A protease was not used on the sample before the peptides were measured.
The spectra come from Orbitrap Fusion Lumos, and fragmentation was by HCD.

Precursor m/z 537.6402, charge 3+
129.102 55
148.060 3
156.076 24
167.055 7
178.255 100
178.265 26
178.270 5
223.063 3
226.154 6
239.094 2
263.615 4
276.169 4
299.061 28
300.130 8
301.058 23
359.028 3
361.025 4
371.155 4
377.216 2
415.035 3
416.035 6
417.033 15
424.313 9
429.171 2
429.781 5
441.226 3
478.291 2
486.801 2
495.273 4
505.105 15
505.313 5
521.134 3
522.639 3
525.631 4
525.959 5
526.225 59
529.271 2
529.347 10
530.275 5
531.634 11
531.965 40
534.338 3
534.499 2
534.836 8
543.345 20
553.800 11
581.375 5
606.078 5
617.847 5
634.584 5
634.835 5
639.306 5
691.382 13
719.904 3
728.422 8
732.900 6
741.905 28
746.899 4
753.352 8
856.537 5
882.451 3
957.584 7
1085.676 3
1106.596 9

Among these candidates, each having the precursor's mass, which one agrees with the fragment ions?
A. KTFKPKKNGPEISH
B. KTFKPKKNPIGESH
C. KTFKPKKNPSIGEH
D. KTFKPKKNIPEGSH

D = KTFKPKKNIPEGSH. Tally of matched b and y ions: 14 for A, 15 for B, 14 for C and 20 for D.

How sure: very high
Identified fragments: 156.076 -> y1, 226.154 -> int. KP, 263.615 -> y5 2+, 276.169 -> int. FK, 300.130 -> y3, 371.155 -> int. PEGS, 377.216 -> b3, 429.171 -> y4, 429.781 -> b7 2+, 441.226 -> y8 2+, 478.291 -> b8-NH3 2+, 486.801 -> b8 2+, 505.313 -> b4, 526.225 -> y5, 531.634 -> p-H2O 3+, 531.965 -> p-NH3 3+, 534.338 -> b9-H2O 2+, 534.836 -> b9-NH3 2+, 543.345 -> b9 2+, 553.800 -> y10 2+, 581.375 -> int. PKKNI, 617.847 -> y11 2+, 639.306 -> y6, 691.382 -> y12 2+, 719.904 -> b13-NH3 2+, 728.422 -> b13 2+, 732.900 -> y13-H2O 2+, 741.905 -> y13 2+, 753.352 -> y7, 1085.676 -> b9, 1106.596 -> y10